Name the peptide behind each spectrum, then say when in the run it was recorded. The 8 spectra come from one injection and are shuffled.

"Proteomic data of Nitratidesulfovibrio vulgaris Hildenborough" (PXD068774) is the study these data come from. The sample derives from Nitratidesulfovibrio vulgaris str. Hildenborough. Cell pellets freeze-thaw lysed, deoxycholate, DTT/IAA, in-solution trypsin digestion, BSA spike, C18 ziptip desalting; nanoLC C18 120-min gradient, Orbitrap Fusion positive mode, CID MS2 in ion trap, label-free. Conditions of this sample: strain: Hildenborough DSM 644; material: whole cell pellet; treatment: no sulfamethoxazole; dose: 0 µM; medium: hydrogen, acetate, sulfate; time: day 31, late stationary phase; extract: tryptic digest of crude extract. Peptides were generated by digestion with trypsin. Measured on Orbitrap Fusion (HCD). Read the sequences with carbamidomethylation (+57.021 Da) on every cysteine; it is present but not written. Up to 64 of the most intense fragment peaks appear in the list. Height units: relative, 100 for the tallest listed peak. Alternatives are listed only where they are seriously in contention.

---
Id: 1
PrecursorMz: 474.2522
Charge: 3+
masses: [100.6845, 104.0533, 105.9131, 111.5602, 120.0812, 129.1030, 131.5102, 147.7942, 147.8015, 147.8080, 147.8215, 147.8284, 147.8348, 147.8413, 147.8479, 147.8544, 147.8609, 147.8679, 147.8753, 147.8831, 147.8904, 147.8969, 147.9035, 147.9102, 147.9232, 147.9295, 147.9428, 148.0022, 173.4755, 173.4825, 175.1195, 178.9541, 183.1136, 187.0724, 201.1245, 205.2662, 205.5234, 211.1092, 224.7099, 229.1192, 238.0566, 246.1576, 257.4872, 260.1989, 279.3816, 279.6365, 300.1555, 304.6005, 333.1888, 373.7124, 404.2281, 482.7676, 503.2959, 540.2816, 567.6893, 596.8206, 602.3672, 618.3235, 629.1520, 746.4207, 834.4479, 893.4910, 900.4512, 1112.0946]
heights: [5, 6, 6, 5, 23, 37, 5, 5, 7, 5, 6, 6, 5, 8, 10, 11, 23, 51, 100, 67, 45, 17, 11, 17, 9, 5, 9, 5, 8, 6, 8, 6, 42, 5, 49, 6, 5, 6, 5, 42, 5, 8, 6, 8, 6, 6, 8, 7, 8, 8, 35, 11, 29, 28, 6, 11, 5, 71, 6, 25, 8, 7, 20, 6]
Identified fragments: immonium F at 120.0812 | y1 at 175.1195 | a2 at 201.1245 | b2-H2O at 211.1092 | b2 at 229.1192 | y2 at 246.1576 | internal-IDA at 300.1555 | y3 at 333.1888 | y7^2 at 373.7124 | y4 at 404.2281 | y9^2 at 482.7676 | y5 at 503.2959 | y10^2 at 540.2816 | y11^2 at 596.8206 | y6 at 618.3235 | y7 at 746.4207 | y8 at 893.4910 | b8-H2O at 900.4512
First choice: EVIDAFKDVASAR (very high, 99%)
RT (min): 63.7

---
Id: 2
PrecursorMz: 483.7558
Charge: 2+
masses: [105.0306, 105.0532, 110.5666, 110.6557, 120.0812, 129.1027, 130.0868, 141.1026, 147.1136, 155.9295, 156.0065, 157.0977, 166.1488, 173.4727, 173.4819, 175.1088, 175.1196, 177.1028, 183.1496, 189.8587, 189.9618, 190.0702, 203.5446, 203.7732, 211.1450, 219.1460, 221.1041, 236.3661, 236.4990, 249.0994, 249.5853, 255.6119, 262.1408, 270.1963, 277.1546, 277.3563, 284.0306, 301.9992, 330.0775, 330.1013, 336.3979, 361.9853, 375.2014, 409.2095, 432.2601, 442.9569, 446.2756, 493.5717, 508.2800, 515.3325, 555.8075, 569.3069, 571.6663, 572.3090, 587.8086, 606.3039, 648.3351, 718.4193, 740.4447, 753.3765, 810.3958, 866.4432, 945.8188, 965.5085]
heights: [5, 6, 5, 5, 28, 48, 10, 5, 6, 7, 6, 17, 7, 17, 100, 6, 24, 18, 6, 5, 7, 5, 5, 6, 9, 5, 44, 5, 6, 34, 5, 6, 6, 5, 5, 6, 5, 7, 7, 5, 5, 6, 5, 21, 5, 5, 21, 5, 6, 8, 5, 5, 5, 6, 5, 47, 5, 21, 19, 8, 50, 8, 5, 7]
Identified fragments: immonium F at 120.0812 | y1-H2O at 129.1027 | y1-NH3 at 130.0868 | y1 at 147.1136 | a2 at 221.1041 | b2 at 249.0994 | y2 at 262.1408 | y3 at 409.2095 | y4 at 508.2800 | internal-PLVFD at 572.3090 | y6 at 718.4193
First choice: [-17.0265]-QHPLVFDK (very high, 99%)
Likely interfering peptide: TTPSVVAFTDKER, charge 3, m/z 484.26; its peaks: y1 at 175.1196 | y3 at 432.2601 | y5 at 648.3351 | y7 at 866.4432 | y8 at 965.5085
RT (min): 48.8

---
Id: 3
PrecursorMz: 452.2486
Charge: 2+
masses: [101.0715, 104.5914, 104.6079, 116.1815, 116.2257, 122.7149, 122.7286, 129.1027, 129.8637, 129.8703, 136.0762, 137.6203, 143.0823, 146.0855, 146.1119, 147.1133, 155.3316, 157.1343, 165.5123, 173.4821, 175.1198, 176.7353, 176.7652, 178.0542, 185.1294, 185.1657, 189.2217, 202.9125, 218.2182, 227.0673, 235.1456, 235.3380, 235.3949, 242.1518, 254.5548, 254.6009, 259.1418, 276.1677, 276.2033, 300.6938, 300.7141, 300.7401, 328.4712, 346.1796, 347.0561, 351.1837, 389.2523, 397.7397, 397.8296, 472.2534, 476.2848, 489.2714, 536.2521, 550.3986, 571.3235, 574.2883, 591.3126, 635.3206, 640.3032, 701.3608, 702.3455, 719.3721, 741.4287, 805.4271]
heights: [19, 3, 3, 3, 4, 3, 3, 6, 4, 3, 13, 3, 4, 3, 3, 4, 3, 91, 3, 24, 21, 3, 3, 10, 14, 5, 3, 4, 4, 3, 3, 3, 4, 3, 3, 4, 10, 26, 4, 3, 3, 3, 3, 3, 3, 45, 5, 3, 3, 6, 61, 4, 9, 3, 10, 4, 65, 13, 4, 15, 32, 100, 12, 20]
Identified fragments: immonium Q at 101.0715 | a2 at 157.1343 | y1 at 175.1198 | b2 at 185.1294 | internal-LQ at 242.1518 | y2-NH3 at 259.1418 | y2 at 276.1677 | y6-H2O^2 at 351.1837 | y3 at 389.2523 | y4 at 476.2848 | y5-NH3 at 574.2883 | y5 at 591.3126 | y6-H2O at 701.3608 | y6-NH3 at 702.3455 | y6 at 719.3721
First choice: ALQDSLTR (very high, 99%)
RT (min): 25.9

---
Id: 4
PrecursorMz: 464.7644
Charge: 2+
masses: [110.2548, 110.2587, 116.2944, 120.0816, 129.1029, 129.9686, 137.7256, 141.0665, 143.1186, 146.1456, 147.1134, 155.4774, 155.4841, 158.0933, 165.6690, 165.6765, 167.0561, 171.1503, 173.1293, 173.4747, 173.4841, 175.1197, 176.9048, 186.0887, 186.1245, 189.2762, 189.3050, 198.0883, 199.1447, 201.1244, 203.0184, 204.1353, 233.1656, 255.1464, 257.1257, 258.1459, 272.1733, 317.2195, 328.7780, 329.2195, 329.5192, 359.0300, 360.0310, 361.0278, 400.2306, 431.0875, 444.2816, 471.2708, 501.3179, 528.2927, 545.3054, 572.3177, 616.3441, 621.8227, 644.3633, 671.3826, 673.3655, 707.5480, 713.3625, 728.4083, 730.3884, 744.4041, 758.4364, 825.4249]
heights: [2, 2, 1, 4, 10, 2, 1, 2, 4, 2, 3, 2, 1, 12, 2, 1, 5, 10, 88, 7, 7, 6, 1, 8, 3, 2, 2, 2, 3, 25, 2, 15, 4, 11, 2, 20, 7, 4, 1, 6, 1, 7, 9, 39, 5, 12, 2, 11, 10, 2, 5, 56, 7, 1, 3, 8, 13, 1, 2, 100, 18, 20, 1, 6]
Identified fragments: y1-NH3 at 158.0933 | a2 at 173.1293 | y1 at 175.1197 | b2 at 201.1244 | y2-NH3 at 255.1464 | b3 at 258.1459 | y2 at 272.1733 | y3 at 400.2306 | y4 at 471.2708 | y5 at 572.3177 | y6 at 671.3826 | y7 at 728.4083
First choice: SLGVTAQPR (very high, 99%)
RT (min): 25.2

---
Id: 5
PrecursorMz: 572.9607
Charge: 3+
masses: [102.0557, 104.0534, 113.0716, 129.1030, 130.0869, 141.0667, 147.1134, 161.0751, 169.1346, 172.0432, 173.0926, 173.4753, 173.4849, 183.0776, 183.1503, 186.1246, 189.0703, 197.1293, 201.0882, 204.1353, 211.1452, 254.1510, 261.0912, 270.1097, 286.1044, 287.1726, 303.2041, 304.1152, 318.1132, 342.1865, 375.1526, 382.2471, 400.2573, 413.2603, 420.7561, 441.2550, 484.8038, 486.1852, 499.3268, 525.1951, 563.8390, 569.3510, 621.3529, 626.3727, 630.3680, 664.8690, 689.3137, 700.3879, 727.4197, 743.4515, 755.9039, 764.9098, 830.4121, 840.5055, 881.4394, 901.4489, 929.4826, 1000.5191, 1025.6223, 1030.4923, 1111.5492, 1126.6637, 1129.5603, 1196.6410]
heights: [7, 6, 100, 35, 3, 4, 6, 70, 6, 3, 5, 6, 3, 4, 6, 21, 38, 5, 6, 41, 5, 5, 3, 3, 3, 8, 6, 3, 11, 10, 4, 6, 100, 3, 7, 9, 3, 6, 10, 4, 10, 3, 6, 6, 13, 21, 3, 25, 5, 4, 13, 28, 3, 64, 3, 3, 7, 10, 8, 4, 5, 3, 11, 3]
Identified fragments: immonium E at 102.0557 | immonium M at 104.0534 | y1-H2O at 129.1030 | y1-NH3 at 130.0869 | y1 at 147.1134 | a2 at 161.0751 | internal-VP-CO at 169.1346 | internal-EA-CO at 173.0926 | internal-EA-H2O at 183.0776 | internal-PI-CO at 183.1503 | y2-H2O at 186.1246 | b2 at 189.0703 | internal-VP at 197.1293 | internal-EA at 201.0882 | y2 at 204.1353 | internal-PI at 211.1452 | internal-PVG at 254.1510 | internal-ME at 261.0912 | internal-SDT-H2O at 286.1044 | internal-TGK at 287.1726 | y3 at 303.2041 | internal-SDT at 304.1152 | b3 at 318.1132 | internal-PIM at 342.1865 | internal-ASDT at 375.1526 | y4-H2O at 382.2471 | y4 at 400.2573 | y8^2 at 420.7561 | internal-PIMV at 441.2550 | y9^2 at 484.8038 | y5 at 499.3268 | y11^2 at 563.8390 | y12^2 at 621.3529 | y6 at 630.3680 | y13^2 at 664.8690 | y14^2 at 700.3879 | y7 at 743.4515 | y15-H2O^2 at 755.9039 | y15^2 at 764.9098 | y8 at 840.5055 | y10 at 1025.6223 | y11 at 1126.6637
First choice: GMEASDTGKPIMVPVGK (very high, 99%)
RT (min): 59.6

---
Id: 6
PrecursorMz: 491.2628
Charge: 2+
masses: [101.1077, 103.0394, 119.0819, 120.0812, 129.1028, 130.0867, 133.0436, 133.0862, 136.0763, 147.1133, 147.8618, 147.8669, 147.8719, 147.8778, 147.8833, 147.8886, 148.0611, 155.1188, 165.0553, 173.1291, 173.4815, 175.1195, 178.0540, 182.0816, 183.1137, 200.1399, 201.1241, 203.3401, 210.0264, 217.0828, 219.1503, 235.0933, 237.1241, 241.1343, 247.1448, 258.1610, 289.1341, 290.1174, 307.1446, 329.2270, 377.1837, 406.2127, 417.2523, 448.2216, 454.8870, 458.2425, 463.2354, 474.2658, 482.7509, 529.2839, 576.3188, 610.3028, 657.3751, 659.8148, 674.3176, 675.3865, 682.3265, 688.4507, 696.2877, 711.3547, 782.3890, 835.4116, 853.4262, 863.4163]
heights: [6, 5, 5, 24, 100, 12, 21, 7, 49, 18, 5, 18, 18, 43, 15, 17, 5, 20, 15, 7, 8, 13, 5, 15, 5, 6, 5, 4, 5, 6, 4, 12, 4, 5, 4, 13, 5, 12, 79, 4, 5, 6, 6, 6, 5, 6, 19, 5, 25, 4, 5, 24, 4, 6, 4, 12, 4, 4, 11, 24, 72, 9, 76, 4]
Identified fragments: a1 at 101.1077 | immonium F at 120.0812 | y1-H2O at 129.1028 | y1-NH3 at 130.0867 | immonium C(cam) at 133.0436 | y1 at 147.1133 | b2-NH3 at 183.1137 | b2 at 200.1399 | y2-H2O at 289.1341 | y2-NH3 at 290.1174 | y2 at 307.1446 | internal-ATFG at 377.1837 | y3 at 406.2127 | y4 at 463.2354 | p-NH3^2 at 482.7509 | b6 at 576.3188 | y5 at 610.3028 | b7-H2O at 657.3751 | b7 at 675.3865 | y6 at 711.3547 | y7 at 782.3890 | b8 at 835.4116 | y8 at 853.4262
First choice: KAATFGVCK (very high, 99%)
RT (min): 48.2

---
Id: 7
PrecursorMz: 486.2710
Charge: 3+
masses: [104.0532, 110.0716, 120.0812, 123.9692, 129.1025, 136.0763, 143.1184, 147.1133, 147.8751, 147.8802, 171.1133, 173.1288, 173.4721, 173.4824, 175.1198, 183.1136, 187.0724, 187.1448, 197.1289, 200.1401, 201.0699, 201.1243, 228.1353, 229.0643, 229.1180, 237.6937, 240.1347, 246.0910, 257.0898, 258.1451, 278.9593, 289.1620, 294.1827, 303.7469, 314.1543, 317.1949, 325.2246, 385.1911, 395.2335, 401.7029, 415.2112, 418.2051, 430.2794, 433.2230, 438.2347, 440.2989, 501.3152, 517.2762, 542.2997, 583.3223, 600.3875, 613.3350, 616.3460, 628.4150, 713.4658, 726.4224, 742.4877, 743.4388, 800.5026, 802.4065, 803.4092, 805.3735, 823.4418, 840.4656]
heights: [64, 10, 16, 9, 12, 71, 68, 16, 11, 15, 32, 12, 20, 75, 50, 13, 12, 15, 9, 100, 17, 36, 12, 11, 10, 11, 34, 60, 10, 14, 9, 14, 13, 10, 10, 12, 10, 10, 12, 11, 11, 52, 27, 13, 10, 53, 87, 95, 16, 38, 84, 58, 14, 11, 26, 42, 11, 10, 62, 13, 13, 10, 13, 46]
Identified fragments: y1 at 175.1198 | a2 at 201.1243 | b2 at 229.1180 | y2 at 289.1620 | y7^2 at 401.7029 | y3 at 418.2051 | y4 at 517.2762 | y5 at 616.3460 | y7 at 802.4065 | y7 M+1 at 803.4092 | b8-H2O at 823.4418
First choice: EVVLTLGEVVENR (very high, 99%)
Likely interfering peptide: GLSLVALAAR, charge 2, m/z 485.81; its peaks: b2 at 171.1133 | b3 at 258.1451 | y3 at 317.1949 | y4 at 430.2794 | y5 at 501.3152 | y6 at 600.3875 | y7 at 713.4658 | y8 at 800.5026
RT (min): 72.6

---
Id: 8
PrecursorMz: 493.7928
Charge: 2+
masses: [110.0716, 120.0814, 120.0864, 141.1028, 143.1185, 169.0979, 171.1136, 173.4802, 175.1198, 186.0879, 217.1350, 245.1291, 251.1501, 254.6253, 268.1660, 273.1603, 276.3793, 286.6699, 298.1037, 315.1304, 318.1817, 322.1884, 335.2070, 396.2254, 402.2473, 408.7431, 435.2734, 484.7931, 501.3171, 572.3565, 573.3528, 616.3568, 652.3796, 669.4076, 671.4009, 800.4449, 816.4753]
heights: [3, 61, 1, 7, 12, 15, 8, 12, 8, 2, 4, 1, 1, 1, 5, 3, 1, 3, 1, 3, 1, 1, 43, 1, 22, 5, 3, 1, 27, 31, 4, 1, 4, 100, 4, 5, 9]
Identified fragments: immonium F at 120.0814 | internal-PA-CO at 141.1028 | a2 at 143.1185 | internal-PA at 169.0979 | b2 at 171.1136 | y1 at 175.1198 | internal-FP-CO at 217.1350 | internal-FP at 245.1291 | internal-PAV at 268.1660 | b3 at 318.1817 | y7^2 at 335.2070 | internal-PAVGA at 396.2254 | y4 at 402.2473 | y8^2 at 408.7431 | p-H2O^2 at 484.7931 | y5 at 501.3171 | y6 at 572.3565 | y7-NH3 at 652.3796 | y7 at 669.4076 | y8 at 816.4753
First choice: GLFPAVGAVR (very high, 99%)
RT (min): 69.4